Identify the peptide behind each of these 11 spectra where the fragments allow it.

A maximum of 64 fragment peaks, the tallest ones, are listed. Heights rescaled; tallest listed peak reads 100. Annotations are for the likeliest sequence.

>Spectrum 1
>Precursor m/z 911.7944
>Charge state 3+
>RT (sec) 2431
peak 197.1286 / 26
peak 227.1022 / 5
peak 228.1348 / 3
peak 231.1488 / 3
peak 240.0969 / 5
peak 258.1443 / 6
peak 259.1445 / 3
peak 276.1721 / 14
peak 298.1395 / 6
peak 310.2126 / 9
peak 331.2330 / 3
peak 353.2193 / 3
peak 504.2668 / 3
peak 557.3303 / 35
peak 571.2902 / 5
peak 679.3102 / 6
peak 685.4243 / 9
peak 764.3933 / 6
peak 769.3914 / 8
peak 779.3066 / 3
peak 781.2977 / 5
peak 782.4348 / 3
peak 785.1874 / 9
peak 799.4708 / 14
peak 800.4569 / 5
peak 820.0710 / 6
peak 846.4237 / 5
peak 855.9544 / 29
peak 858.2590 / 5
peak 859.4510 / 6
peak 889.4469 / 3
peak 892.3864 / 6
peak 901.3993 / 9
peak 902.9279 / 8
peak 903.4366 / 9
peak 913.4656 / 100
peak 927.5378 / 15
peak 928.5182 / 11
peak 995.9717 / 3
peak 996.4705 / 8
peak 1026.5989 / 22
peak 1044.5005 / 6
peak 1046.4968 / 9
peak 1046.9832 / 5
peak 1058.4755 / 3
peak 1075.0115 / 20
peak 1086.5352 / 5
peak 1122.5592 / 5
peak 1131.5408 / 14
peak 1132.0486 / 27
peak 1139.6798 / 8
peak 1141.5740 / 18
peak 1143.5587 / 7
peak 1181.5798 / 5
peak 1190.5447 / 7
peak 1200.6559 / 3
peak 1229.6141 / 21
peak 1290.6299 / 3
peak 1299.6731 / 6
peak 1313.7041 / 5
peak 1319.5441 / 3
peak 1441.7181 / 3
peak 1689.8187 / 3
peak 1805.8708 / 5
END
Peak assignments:
ion	m/z
y3 +AIK	331.2330
y5 +PE	557.3303
y6 +K	685.4243
y7 +N	799.4708
y8 +Q	927.5378
y9 +V	1026.5989
y10 +L	1139.6798
y11 +C[+71.0371]	1313.7041
y14 +C[+57.0215]DT	1689.8187
y15(2+) +D	902.9279
y16(2+) +W	995.9717
y17(2+) +T	1046.4968
y18(2+) +G	1075.0115
y19(2+) +I	1131.5408
y21(2+) +PV	1229.6141
y21(3+)	820.0710
b2 +FK	276.1721
y7-NH3	782.4348
y19-H2O(2+)	1122.5592
b2-NH3	259.1445
b4-NH3(2+)	228.1348
int(PEA)	298.1395
int(PVI)	310.2126
y15(2+) isotope	903.4366
y19(2+) isotope	1132.0486
Assignment: FKPVIGTWDC[+57.0215]DTC[+71.0371]LVQNKPEAIK
Reliability: fairly confident
Alternatives: none in contention
Modifications: carbamidomethylation on C10 and propionamide on C13
Calculated mass: 2732.3666 Da
Explained intensity: 43%

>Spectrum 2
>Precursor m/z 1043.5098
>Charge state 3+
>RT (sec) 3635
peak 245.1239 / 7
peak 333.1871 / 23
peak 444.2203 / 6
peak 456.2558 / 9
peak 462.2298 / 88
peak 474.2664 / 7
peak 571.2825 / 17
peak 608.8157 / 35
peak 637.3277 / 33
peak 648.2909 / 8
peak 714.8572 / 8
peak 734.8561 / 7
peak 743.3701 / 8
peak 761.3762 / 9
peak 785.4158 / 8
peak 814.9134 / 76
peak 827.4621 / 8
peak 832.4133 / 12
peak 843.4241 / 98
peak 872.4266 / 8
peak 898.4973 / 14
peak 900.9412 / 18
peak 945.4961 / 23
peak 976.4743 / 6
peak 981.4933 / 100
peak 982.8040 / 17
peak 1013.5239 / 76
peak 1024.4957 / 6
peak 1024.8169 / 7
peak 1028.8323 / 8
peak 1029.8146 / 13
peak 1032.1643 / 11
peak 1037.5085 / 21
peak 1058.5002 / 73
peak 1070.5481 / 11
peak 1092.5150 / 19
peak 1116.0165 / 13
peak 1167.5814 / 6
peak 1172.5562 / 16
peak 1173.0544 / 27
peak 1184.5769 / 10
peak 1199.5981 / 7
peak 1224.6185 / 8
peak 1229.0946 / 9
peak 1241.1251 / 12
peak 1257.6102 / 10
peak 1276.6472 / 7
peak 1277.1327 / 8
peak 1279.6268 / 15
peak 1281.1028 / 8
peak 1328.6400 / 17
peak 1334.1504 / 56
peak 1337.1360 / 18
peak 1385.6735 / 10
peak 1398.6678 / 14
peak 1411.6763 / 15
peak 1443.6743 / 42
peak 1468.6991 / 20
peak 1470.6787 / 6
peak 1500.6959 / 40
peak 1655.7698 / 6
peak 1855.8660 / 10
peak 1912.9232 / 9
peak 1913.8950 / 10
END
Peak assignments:
ion	m/z
y3 +ASR	333.1871
y4 +E	462.2298
y6 +AD	648.2909
y7 +L	761.3762
y8 +A	832.4133
y9 +L	945.4961
y11(2+) +RD[+57.0215]	637.3277
y13(2+) +PD	743.3701
y15(2+) +SL	843.4241
y16(2+) +D	900.9412
y18(2+) +WE	1058.5002
y19(2+) +D	1116.0165
y20(2+) +L	1172.5562
y21(2+) +I	1229.0946
y22(2+) +T	1279.6268
y23(2+) +D	1337.1360
y25(3+) +LR	981.4933
y26(3+) +E	1024.4957
b4	456.2558
b5 +D	571.2825
b7 +TI	785.4158
b8 +L	898.4973
b9 +D	1013.5239
b10 +W	1199.5981
b11 +E	1328.6400
b12 +D	1443.6743
b16	1855.8660
b18(2+) +RD[+57.0215]	1092.5150
b20(2+) +LA	1184.5769
b21(2+) +L	1241.1251
b22(2+) +A	1276.6472
b23(2+) +D	1334.1504
b24(2+) +E	1398.6678
y2-NH3	245.1239
y4-H2O	444.2203
y13-NH3	1468.6991
y13-NH3(2+)	734.8561
p-H2O(3+)	1037.5085
y20(2+) isotope	1173.0544
Assignment: GELRDTILDWEDSLPDRD[+57.0215]LALADEASR
Reliability: tentative
Alternatives: GELRDTILDWED[+57.0215]SLPDRDLALADEASR - doubtful; GELRDTILDWEDSLPD[+57.0215]RDLALADEASR - doubtful
These differ only in where the modification sits.

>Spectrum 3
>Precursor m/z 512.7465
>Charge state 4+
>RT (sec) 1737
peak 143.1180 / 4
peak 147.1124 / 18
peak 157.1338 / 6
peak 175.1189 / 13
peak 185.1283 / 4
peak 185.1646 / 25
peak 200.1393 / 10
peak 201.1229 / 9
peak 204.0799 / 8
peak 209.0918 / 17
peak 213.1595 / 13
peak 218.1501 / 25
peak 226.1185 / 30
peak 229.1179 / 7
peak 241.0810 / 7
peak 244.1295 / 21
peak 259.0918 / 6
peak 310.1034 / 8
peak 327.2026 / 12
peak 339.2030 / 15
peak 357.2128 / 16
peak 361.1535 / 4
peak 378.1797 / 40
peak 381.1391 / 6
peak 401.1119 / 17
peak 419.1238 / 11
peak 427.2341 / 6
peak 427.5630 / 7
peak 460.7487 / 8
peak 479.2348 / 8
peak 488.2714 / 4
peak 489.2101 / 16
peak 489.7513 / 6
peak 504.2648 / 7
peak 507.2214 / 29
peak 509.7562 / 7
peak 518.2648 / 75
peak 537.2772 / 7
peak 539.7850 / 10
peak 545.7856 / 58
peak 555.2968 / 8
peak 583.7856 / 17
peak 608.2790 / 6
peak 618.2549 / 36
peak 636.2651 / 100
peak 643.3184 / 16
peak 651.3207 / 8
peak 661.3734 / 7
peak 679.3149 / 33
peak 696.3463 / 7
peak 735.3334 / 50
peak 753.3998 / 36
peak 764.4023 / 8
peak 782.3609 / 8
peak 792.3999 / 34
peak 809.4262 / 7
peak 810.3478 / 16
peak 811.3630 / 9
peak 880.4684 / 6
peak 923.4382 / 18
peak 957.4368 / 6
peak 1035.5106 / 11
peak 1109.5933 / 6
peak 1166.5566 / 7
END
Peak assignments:
ion	m/z
y1 +K	147.1124
y2 +A	218.1501
y3 +C[+57.0215]	378.1797
y4 +E	507.2214
y5 +E	636.2651
y6 +V	735.3334
b2 +DK	244.1295
b3 +L	357.2128
b9	1035.5106
b9(2+)	518.2648
b10 +M	1166.5566
b10(2+)	583.7856
y2-H2O	200.1393
y2-NH3	201.1229
y3-NH3	361.1535
y4-H2O	489.2101
y5-H2O	618.2549
b2-H2O	226.1185
b3-H2O	339.2030
b9-NH3(2+)	509.7562
int(LA-CO)	157.1338
int(LA)	185.1283
int(VE)	229.1179
int(EE-H2O)	241.0810
int(EE)	259.0918
int(EEC[+57.0215]-H2O)	401.1119
int(EEC[+57.0215])	419.1238
int(LH[+57.0215]GN)	479.2348
Assignment: DKLAELH[+57.0215]GNMFVEEC[+57.0215]AK
Reliability: tentative
Alternatives: DKLAE[+57.0215]LHGNMFVEEC[+57.0215]AK - doubtful
These differ only in where the modification sits.

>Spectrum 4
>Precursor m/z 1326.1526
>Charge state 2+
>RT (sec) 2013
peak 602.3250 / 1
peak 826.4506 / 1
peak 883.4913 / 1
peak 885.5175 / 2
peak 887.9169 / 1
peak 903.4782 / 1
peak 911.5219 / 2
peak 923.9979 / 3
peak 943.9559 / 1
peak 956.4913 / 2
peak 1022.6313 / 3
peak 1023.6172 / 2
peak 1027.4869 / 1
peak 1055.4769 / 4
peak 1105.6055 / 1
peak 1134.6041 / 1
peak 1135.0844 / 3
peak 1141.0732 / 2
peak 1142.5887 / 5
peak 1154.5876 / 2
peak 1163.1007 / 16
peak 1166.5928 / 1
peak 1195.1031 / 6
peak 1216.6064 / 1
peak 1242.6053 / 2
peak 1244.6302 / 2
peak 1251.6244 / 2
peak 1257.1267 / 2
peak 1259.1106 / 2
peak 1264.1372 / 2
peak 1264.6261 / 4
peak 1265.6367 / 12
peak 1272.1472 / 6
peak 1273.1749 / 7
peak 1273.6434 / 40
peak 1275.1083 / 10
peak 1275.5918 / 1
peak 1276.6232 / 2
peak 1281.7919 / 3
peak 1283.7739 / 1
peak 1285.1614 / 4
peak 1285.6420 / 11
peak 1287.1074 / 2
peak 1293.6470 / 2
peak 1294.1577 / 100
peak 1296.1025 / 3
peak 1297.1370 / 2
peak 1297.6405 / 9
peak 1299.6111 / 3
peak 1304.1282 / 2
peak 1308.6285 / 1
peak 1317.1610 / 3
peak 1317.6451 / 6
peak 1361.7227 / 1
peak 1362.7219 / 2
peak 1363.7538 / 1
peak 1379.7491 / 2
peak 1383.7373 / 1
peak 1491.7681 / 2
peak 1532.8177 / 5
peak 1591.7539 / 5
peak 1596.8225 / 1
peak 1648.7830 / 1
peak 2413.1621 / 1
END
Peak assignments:
ion	m/z
y4	602.3250
y7 +ALV	885.5175
y13	1596.8225
y20(2+)	1195.1031
b9	1055.4769
y13-CH4SO	1532.8177
y15-H2O(2+)	903.4782
y20-CH4SO(2+)	1163.1007
a9	1027.4869
p-CH4SO(2+)	1294.1577
p-NH3(2+)	1317.6451
Assignment: FDTTFESARPTQTHM[+15.9949]ALVQLE[+57.0215]R
Reliability: doubtful
Alternatives: none in contention

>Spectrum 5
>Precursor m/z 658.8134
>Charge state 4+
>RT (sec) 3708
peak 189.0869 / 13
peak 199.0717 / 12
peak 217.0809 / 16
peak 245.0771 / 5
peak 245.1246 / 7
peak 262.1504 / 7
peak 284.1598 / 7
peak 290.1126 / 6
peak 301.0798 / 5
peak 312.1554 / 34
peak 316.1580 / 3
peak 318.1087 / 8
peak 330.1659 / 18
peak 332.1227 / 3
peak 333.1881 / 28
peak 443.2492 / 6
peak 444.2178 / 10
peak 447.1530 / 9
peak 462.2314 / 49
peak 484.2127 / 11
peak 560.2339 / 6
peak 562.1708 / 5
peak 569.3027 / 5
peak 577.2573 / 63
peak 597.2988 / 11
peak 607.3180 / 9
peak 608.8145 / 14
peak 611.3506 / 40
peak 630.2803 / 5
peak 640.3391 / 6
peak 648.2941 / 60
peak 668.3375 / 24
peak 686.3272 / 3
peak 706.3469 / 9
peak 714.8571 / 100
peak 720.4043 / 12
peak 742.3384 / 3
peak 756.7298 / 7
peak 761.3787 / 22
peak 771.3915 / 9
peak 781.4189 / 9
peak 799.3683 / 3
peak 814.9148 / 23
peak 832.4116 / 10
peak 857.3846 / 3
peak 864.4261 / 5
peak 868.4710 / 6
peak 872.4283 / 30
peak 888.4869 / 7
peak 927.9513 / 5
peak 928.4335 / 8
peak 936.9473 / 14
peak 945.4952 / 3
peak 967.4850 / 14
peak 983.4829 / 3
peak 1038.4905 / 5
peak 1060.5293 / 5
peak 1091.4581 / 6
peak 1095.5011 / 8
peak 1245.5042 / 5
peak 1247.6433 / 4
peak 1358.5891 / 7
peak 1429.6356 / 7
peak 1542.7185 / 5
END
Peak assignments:
ion	m/z
y2 +SR	262.1504
y3 +A	333.1881
y4 +E	462.2314
y5 +D	577.2573
y6 +A	648.2941
y7 +L	761.3787
y8 +A	832.4116
y9 +L	945.4952
y10 +D	1060.5293
y11(2+) +R	608.8145
y13(2+) +PD	714.8571
y14(2+) +L	771.3915
y15(2+) +S	814.9148
y16(2+) +D	872.4283
y17(2+) +E	936.9473
y19(2+) +DW[+15.9949]	1095.5011
b2 +DT	217.0809
b3 +I	330.1659
b4 +L	443.2492
b9	1091.4581
y2-NH3	245.1246
y3-NH3	316.1580
y4-H2O	444.2178
y5-NH3	560.2339
y6-H2O	630.2803
y13-NH3(2+)	706.3469
y17-H2O(2+)	927.9513
y17-NH3(2+)	928.4335
b2-H2O	199.0717
b3-H2O	312.1554
b6-H2O	742.3384
a2	189.0869
int(ED)	245.0771
int(DW[+15.9949]-CO)	290.1126
int(DW[+15.9949])	318.1087
int(W[+15.9949]E)	332.1227
int(DW[+15.9949]E)	447.1530
int(PDRD)	484.2127
int(PDRDL)	597.2988
int(PDRDLA)	668.3375
Assignment: DTILDW[+15.9949]EDSLPDRDLALADEASR
Reliability: leaning
Alternatives: none in contention

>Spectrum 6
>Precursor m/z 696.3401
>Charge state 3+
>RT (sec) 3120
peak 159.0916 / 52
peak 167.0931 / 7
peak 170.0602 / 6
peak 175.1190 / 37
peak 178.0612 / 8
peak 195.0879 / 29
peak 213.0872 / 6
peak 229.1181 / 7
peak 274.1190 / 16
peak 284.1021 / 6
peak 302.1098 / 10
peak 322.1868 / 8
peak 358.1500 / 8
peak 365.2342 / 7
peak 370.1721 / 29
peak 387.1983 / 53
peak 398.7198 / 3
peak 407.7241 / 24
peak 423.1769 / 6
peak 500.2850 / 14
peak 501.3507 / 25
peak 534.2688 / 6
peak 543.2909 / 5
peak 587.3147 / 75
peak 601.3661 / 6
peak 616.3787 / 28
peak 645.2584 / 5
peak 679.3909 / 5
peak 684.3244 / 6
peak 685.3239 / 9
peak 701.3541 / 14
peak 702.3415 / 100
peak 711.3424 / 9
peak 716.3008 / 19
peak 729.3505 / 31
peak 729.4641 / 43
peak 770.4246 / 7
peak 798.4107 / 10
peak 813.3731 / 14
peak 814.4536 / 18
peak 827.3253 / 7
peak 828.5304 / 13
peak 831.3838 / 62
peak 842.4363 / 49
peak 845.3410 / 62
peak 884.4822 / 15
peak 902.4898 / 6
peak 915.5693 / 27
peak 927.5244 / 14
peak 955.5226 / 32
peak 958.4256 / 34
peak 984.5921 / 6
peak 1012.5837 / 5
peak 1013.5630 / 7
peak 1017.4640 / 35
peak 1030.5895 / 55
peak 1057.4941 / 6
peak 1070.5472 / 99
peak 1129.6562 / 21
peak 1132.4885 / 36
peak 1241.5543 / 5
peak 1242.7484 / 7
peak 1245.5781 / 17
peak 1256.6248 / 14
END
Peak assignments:
ion	m/z
y1 +R	175.1190
y3 +PD	387.1983
y4 +L	500.2850
y5 +S	587.3147
y6 +D	702.3415
y7 +E	831.3838
y8 +W	1017.4640
y9 +D	1132.4885
y10 +L	1245.5781
b6	729.3505
b7 +I	842.4363
b8 +L	955.5226
b9 +D	1070.5472
b10 +W	1256.6248
y3-NH3	370.1721
y6-H2O	684.3244
y7-H2O	813.3731
b6-H2O	711.3424
a6	701.3541
a8	927.5244
int(PD)	213.0872
int(LD)	229.1181
immonium W	159.0916
Assignment: [+57.0215]-GELRDTILDWEDSLPDR
Reliability: doubtful
Alternatives: GELRD[+57.0215]TILDWEDSLPDR - doubtful; GE[+57.0215]LRDTILDWEDSLPDR - doubtful
These differ only in where the modification sits.

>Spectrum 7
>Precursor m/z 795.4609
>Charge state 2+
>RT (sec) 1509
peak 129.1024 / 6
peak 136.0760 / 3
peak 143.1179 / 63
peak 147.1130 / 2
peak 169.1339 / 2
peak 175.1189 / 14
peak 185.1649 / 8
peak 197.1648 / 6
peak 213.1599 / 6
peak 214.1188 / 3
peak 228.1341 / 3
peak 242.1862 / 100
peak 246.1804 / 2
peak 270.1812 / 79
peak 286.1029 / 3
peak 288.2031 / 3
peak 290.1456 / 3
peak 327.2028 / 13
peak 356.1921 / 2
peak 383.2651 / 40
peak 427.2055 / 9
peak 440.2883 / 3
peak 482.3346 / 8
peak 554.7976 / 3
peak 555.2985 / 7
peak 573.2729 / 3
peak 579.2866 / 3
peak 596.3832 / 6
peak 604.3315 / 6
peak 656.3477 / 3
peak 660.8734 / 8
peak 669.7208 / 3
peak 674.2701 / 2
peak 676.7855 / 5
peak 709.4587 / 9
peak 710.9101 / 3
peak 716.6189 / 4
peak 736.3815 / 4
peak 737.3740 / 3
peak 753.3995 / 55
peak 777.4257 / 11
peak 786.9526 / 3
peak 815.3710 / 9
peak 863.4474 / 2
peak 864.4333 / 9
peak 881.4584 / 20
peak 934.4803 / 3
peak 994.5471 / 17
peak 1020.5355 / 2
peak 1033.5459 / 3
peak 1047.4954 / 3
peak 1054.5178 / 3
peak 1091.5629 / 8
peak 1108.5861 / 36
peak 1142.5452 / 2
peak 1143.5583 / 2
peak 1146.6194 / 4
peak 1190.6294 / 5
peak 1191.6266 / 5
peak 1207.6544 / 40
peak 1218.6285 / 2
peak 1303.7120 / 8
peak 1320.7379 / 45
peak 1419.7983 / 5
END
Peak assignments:
ion	m/z
y1 +R	175.1189
y2 +D	290.1456
y3 +H	427.2055
y4 +K	555.2985
y5 +T	656.3477
y6 +P	753.3995
y7 +Q	881.4584
y8 +L	994.5471
y9 +N	1108.5861
y9(2+)	554.7976
y10 +V	1207.6544
y10(2+)	604.3315
y11 +I	1320.7379
y11(2+)	660.8734
y12 +V	1419.7983
b2 +[+57.0215]-LV	270.1812
b3 +I	383.2651
b4 +V	482.3346
b6 +NL	709.4587
y7-H2O	863.4474
y7-NH3	864.4333
y9-NH3	1091.5629
y10-NH3	1190.6294
y11-NH3	1303.7120
a1	143.1179
a2	242.1862
p-NH3(2+)	786.9526
int(VI-CO)	185.1649
int(VI)	213.1599
int(VN)	214.1188
int(NL)	228.1341
int(IVN)	327.2028
int(NLQ)	356.1921
int(IVNL)	440.2883
int(PTKHD)	579.2866
y10-NH3 isotope	1191.6266
Assignment: [+57.0215]-LVIVNLQPTKHDR
Reliability: fairly confident
Alternatives: none in contention
Modifications: carbamidomethylation on the N-terminus
Calculated mass: 1588.9049 Da
Explained intensity: 86%

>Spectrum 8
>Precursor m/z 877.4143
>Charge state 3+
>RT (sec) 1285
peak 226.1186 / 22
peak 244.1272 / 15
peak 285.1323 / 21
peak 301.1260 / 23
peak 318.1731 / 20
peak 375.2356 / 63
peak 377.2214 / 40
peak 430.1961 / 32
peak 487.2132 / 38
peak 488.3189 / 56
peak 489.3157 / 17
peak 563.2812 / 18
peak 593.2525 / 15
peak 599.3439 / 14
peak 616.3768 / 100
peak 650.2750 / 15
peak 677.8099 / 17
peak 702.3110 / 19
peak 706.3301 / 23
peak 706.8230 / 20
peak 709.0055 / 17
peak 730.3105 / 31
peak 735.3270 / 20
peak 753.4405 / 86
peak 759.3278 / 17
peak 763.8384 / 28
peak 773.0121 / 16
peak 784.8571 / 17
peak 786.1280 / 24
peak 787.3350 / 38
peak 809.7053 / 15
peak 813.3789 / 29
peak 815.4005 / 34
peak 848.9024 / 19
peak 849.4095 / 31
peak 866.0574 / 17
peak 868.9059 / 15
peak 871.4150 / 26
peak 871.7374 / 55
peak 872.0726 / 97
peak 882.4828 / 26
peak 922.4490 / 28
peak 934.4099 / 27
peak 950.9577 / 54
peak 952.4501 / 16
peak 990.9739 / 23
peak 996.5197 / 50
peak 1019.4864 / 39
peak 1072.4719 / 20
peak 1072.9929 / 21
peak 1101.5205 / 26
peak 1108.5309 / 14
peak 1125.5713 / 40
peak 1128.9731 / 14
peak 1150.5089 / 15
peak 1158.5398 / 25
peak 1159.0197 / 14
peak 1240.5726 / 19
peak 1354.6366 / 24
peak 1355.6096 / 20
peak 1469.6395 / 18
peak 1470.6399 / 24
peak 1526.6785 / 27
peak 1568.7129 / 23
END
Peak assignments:
ion	m/z
y3 +SLR	375.2356
y4 +L	488.3189
y5 +Q	616.3768
y6 +H	753.4405
y6(2+)	377.2214
y7 +E	882.4828
y8 +N	996.5197
y9 +E	1125.5713
y9(2+)	563.2812
y10 +D	1240.5726
y11 +N	1354.6366
y11(2+)	677.8099
y12 +D	1469.6395
y12(2+)	735.3270
y13 +V	1568.7129
y13(2+)	784.8571
y14(2+) +K	848.9024
y15(2+) +F	922.4490
y16(2+) +H	990.9739
b4	487.2132
b5 +Y	650.2750
b6 +H	787.3350
b7 +F	934.4099
y5-NH3	599.3439
y9-NH3	1108.5309
p-H2O(3+)	871.4150
p-NH3(3+)	871.7374
int(DK)	244.1272
int(HF)	285.1323
int(YH)	301.1260
y14(2+) isotope	849.4095
p-NH3(3+) isotope	872.0726
y12 isotope	1470.6399
Assignment: [+57.0215]-ADKDYHFKVDNDENEHQLSLR
Reliability: tentative
Alternatives: ADKDYH[+57.0215]FKVDNDENEHQLSLR - doubtful
These differ only in where the modification sits.

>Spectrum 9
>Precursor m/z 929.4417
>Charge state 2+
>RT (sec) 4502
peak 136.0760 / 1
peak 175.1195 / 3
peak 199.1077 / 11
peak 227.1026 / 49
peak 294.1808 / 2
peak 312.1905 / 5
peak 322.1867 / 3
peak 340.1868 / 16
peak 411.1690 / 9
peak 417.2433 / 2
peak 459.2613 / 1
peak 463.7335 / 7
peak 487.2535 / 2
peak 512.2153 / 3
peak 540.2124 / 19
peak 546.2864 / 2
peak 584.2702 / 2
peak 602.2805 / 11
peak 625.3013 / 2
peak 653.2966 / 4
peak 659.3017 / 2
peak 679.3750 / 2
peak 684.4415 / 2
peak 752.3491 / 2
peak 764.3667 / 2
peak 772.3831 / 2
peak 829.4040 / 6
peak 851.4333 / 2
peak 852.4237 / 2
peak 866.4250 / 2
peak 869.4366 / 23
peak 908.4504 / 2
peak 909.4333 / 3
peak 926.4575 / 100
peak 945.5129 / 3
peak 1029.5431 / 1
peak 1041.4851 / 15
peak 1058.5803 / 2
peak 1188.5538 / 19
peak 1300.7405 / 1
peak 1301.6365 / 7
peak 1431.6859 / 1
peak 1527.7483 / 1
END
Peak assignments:
ion	m/z
y1 +R	175.1195
y3 +LE	417.2433
y4 +E	546.2864
y6 +PE[+57.0215]	829.4040
y7 +P	926.4575
y7(2+)	463.7335
y8 +D	1041.4851
y9 +F	1188.5538
y10 +I	1301.6365
y12 +PE	1527.7483
y12(2+)	764.3667
y7-H2O	908.4504
y7-NH3	909.4333
int(PE-CO)	199.1077
int(PE)	227.1026
int(LPE)	340.1868
int(PEIF)	487.2535
int(PEIFD)	602.2805
int(PPE[+57.0215]ELE)	752.3491
Assignment: C[+57.0215]GLPEIFDPPE[+57.0215]ELER
Reliability: leaning
Alternatives: none in contention

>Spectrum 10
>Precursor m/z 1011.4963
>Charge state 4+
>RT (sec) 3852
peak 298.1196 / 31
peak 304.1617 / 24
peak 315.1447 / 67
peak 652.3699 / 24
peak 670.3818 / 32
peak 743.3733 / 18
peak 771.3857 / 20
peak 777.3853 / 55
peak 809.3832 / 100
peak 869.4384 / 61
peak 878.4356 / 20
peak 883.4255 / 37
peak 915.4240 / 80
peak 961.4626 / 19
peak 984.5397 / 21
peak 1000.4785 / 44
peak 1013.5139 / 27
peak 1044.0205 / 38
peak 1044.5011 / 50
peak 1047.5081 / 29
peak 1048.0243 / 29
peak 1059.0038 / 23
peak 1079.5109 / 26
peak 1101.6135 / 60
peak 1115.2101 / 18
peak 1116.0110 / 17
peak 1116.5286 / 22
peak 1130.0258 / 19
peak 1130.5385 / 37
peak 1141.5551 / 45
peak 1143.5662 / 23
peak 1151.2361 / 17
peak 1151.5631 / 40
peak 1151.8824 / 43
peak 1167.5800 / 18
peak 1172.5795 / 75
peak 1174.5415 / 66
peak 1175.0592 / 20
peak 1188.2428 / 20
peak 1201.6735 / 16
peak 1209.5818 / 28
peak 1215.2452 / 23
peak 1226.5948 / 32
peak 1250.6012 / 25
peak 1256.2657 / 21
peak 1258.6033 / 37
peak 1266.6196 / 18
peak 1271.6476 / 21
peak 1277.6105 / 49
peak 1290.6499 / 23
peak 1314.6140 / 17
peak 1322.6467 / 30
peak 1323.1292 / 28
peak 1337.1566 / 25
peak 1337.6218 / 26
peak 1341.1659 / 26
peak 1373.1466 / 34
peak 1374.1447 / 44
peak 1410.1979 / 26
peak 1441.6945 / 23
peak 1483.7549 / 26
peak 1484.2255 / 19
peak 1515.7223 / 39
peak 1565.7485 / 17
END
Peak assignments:
ion	m/z
y2 +ER	304.1617
y13(2+)	809.3832
y15(2+) +PD	915.4240
y17(2+) +GI	1000.4785
y19(2+) +AS	1079.5109
y20(2+) +T	1130.0258
y23(2+) +GIS	1258.6033
y25(2+) +GA	1322.6467
y26(2+) +T	1373.1466
y27(2+) +H	1441.6945
y27(3+)	961.4626
y13-CH4SO(2+)	777.3853
y15-CH4SO(2+)	883.4255
y19-CH4SO(2+)	1047.5081
y26-CH4SO(2+)	1341.1659
b20-H2O(2+)	1013.5139
Assignment: [+27.9949]-LVWQSSSVVFHTGAGISTASGIPDFRGPHGVWTM[+15.9949]EER
Reliability: doubtful
Alternatives: LVWQS[+27.9949]SSVVFHTGAGISTASGIPDFRGPHGVWTM[+15.9949]EER - doubtful; LVWQSS[+27.9949]SVVFHTGAGISTASGIPDFRGPHGVWTM[+15.9949]EER - doubtful; LVWQSSS[+27.9949]VVFHTGAGISTASGIPDFRGPHGVWTM[+15.9949]EER - doubtful
These differ only in where the modification sits.

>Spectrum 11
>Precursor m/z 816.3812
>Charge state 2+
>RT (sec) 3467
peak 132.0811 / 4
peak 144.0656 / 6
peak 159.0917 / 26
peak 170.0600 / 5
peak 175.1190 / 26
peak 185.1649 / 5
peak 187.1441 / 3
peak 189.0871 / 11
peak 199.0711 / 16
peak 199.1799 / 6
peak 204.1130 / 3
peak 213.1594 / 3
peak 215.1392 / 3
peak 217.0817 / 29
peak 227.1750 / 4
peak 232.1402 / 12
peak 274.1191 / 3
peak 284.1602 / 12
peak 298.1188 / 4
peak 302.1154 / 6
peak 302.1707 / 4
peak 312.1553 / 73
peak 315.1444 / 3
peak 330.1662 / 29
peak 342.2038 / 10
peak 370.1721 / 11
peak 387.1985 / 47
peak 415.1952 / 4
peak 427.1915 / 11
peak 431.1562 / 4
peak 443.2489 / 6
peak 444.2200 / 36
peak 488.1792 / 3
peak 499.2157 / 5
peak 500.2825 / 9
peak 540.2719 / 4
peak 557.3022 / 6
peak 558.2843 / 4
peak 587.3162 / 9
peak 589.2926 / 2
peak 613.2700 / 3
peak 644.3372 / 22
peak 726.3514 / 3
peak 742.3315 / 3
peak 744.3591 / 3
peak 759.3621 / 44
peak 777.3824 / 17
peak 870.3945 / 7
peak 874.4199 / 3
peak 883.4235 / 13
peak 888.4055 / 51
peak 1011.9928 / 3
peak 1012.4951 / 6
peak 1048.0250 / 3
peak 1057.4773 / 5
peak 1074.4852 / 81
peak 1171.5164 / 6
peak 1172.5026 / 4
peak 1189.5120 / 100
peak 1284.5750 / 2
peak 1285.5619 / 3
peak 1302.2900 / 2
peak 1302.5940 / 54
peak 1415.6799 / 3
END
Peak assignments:
ion	m/z
y1 +R	175.1190
y3 +PD[+57.0215]	444.2200
y4 +L	557.3022
y5 +S	644.3372
y6 +D	759.3621
y7 +E	888.4055
y8 +W	1074.4852
y9 +D	1189.5120
y10 +L	1302.5940
y11 +I	1415.6799
b2 +DT	217.0817
b3 +I	330.1662
b4 +L	443.2489
b6 +DW	744.3591
y3-NH3	427.1915
y6-NH3	742.3315
y7-H2O	870.3945
y10-H2O	1284.5750
y10-NH3	1285.5619
b2-H2O	199.0711
b3-H2O	312.1553
b5-H2O	540.2719
b6-H2O	726.3514
a2	189.0871
a3	302.1707
int(TI-CO)	187.1441
int(IL-CO)	199.1799
int(TI)	215.1392
int(IL)	227.1750
int(DW-CO)	274.1191
int(DW)	302.1154
int(ILD)	342.2038
int(LDW)	415.1952
int(DWE)	431.1562
immonium W	159.0917
Assignment: DTILDWEDSLPD[+57.0215]R
Reliability: tentative
Alternatives: DTILDWED[+57.0215]SLPDR - doubtful
These differ only in where the modification sits.

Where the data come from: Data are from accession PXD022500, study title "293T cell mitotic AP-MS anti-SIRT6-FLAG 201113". This sample is of Homo sapiens origin. Sample details: strain: HEK293T; material: cells; treatment: paclitaxel (mitotic arrest); time: mitosis; medium: DMEM with 10% fetal bovine serum; extract: anti-FLAG immunoprecipitation, in-gel digest. The proteins had been digested by trypsin. These are HCD spectra acquired on Q Exactive HF.